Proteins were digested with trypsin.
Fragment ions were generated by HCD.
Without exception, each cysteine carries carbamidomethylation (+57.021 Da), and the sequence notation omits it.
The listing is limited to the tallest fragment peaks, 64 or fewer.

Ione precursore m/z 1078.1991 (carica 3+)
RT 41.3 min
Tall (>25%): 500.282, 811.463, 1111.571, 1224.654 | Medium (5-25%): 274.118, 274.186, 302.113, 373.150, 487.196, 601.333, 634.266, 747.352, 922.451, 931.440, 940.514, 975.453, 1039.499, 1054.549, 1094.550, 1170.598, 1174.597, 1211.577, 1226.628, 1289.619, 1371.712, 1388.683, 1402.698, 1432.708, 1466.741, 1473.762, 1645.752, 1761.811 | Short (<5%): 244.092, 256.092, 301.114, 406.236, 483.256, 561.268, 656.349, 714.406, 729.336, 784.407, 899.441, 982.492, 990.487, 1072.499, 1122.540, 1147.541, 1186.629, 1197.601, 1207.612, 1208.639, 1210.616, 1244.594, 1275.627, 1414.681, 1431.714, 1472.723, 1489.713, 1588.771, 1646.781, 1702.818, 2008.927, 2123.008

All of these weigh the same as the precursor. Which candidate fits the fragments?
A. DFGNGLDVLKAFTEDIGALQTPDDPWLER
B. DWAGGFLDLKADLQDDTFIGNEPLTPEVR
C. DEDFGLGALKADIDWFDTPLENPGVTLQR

B = DWAGGFLDLKADLQDDTFIGNEPLTPEVR.

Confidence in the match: very strong
Marked peaks: 244.092 int. QD, 274.118 a2, 274.186 y2, 301.114 int. GNE, 302.113 b2, 373.150 b3, 406.236 y7 2+, 483.256 y4-NH3, 487.196 b5, 500.282 y4, 601.333 y5, 634.266 b6, 714.406 y6, 729.336 b7-H2O, 747.352 b7, 811.463 y7, 931.440 b17 2+, 940.514 y8, 975.453 b9, 1054.549 y9, 1094.550 y10-NH3, 1111.571 y10, 1174.597 b11, 1207.612 y11-NH3, 1211.577 b22 2+, 1224.654 y11, 1289.619 b12, 1371.712 y12, 1402.698 b13, 1702.818 y15, 2008.927 b18